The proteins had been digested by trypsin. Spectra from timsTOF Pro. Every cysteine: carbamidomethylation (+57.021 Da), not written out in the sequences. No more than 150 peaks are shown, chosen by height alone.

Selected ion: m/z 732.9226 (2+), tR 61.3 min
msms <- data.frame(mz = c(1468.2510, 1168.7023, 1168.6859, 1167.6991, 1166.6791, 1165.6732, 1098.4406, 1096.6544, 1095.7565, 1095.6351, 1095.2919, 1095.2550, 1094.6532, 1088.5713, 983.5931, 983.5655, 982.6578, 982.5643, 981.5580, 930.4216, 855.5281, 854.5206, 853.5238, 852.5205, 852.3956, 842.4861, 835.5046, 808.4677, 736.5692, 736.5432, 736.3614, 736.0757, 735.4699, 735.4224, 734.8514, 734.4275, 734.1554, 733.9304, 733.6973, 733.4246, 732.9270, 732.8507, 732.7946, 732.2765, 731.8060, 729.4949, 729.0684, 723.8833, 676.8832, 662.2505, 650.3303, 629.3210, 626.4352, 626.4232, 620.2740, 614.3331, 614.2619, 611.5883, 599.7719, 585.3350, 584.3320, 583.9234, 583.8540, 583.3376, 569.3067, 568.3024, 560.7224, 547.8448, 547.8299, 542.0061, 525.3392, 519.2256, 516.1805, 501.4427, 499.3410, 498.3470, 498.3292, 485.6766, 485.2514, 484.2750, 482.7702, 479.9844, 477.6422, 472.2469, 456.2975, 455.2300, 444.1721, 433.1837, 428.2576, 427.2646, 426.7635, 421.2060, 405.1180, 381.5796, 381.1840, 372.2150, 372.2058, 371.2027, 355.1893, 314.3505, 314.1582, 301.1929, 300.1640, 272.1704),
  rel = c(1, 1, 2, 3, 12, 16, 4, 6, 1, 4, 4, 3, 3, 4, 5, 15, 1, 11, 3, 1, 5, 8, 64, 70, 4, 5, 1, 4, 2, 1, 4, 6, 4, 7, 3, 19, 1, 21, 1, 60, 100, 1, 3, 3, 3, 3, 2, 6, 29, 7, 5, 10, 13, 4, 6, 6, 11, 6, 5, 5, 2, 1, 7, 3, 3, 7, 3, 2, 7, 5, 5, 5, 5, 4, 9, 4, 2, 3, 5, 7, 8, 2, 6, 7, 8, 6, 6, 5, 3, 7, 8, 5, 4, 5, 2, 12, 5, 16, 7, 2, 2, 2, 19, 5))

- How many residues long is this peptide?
  It contains 12 residues.

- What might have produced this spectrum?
  LWALEPEKPLLR
Confidence: very strong
Runners-up: n/a

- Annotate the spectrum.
  * 272.17 = a2
* 300.16 = b2
* 371.20 = b3
* 372.21 = b3 isotope
* 426.76 = y7++
* 427.26 = y7++ isotope
* 482.77 = y8-NH3++
* 484.28 = b8++
* 498.35 = y4
* 547.83 = y9++
* 583.34 = y10++
* 626.44 = y5
* 732.93 = precursor++
* 733.42 = precursor++ isotope
* 733.93 = precursor++ 2nd isotope
* 734.43 = precursor++ 3rd isotope
* 835.50 = y7-NH3
* 852.52 = y7
* 853.52 = y7 isotope
* 854.52 = y7 2nd isotope
* 855.53 = y7 3rd isotope
* 981.56 = y8
* 1094.65 = y9
* 1165.67 = y10
* 1166.68 = y10 isotope

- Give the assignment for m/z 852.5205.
  m/z: 852.5205 | Ion: y7 | Description: the last 7 residues (PEKPLLR), charge 1+